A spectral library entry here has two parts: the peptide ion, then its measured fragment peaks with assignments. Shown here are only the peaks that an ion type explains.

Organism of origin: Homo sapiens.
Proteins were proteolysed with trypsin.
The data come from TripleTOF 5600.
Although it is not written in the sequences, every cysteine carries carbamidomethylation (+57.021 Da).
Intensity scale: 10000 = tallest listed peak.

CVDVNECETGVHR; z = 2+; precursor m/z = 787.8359
175.117;1056 y1
232.112;10000 a2
260.109;3845 b2
295.154;979 y2-NH3
312.181;1692 y2
375.135;8013 b3
468.277;2559 y4
474.197;1692 b4
552.285;880 y5-NH3
569.318;2737 y5
698.347;1694 y6
778.834;1958 precursor-H2O²⁺
779.326;718 precursor-NH3²⁺
841.375;842 y7-NH3
858.391;5649 y7
969.419;2240 y8-H2O
987.425;2294 y8
1083.469;737 y9-H2O
1084.465;1553 y9-NH3
1101.459;5146 y9
1200.553;2317 y10
1315.566;5005 y11
Estimated confidence: high